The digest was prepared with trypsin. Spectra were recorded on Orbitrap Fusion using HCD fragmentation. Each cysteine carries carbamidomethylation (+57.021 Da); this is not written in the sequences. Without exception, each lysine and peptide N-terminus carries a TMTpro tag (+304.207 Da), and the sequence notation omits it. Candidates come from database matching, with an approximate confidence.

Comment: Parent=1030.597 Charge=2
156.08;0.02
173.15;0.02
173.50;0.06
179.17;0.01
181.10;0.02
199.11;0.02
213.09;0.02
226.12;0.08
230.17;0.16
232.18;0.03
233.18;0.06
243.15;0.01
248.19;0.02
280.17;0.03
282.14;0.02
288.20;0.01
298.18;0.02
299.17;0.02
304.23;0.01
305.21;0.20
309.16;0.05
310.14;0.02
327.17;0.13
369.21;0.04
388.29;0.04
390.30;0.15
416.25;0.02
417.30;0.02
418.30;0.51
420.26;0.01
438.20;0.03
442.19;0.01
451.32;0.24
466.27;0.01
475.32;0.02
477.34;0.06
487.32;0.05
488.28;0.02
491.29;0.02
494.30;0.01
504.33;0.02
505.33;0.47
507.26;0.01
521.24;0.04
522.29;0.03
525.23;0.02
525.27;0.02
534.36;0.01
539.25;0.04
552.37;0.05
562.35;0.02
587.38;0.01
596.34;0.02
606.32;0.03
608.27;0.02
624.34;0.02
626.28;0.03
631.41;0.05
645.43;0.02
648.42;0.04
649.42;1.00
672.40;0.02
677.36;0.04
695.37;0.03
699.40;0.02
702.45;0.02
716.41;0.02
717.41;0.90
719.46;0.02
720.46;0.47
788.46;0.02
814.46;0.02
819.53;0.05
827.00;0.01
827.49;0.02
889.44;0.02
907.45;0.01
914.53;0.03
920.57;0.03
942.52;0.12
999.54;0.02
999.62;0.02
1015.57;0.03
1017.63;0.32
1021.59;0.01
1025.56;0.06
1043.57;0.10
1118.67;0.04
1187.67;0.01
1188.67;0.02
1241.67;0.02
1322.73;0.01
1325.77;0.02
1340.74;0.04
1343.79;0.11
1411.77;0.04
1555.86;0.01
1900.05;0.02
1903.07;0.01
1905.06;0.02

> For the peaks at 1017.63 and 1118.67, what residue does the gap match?
Taking the difference yields 101.04, in agreement with threonine (T), residue mass 101.05.

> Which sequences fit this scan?
LSPDPQTPTVAPTK (confidence 0.99)

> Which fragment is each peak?
181.10 internal TP-H2O, 199.11 internal TP, 213.09 internal PD, 226.12 internal PQ, 280.17 internal PTV-H2O, 298.18 internal PTV, 305.21 tag ion, 309.16 internal PQT-H2O, 310.14 internal PDP, 327.17 internal PQT, 369.21 internal PTVA, 390.30 a1, 418.30 b1, 438.20 internal PDPQ, 442.19 internal DPQT, 451.32 y1, 466.27 internal PTVAP, 477.34 a2, 487.32 b2-H2O, 505.33 b2, 525.27 internal PQTPT, 534.36 y2-H2O, 539.25 internal PDPQT, 552.37 y2, 624.34 internal PQTPTV, 631.41 y3-H2O, 649.42 y3, 672.40 y10++, 699.40 b4-H2O, 702.45 y4-H2O, 717.41 b4, 720.46 y4, 814.46 b5, 819.53 y5, 914.53 a6, 920.57 y6, 942.52 b6, 999.62 y7-H2O, 1015.57 a7, 1017.63 y7, 1021.59 prec-H2O++, 1025.56 b7-H2O, 1043.57 b7, 1118.67 y8, 1241.67 b9, 1322.73 b10-H2O, 1325.77 y10-H2O, 1340.74 b10, 1343.79 y10, 1411.77 b11, 1555.86 y12